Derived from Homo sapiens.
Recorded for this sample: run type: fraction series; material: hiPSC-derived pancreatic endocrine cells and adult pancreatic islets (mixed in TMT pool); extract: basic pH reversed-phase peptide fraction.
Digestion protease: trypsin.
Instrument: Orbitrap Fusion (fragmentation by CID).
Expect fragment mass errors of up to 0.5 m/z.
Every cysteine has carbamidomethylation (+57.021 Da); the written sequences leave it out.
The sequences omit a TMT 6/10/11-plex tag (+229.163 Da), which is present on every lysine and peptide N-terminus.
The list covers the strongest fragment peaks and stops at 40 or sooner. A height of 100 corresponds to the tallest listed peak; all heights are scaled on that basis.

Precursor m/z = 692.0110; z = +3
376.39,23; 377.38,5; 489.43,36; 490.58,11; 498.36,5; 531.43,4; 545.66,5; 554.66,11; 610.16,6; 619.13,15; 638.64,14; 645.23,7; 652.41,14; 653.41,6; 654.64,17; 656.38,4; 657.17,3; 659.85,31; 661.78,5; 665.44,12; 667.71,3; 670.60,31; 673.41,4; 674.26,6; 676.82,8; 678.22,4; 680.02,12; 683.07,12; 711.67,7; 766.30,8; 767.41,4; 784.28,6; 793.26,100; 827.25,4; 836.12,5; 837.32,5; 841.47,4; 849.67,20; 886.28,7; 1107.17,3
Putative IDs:
1. QCCGTDGVEANYIK selected as M+1	0.90
2. QFFDCGHWYDLK	0.10
Mods: only the fixed ones
Formula: C81[13C]8H143N21[15N]2O29S2
Calculated mass: 2072.0073 Da
Share of listed intensity explained: 56%
Cleavages seen: 6 of 13
Measured neutral mass: 2073.011 Da (M+1 peak)
Stretches of unproven order: Q1-C3, G4-V8, E9-A10
Marked peaks under the best match:
y1 376.39
y1 M+1 377.38
y2 489.43
y2 M+1 490.58
b8 2+ 554.66
b9 2+ or y9 2+ 619.13
y3 652.41
y3 M+1 653.41
b10 2+ 654.64
b3 678.22
y4 766.30
y4 M+1 767.41
b12 2+ 793.26
b13 2+ or y13-H2O 2+ 849.67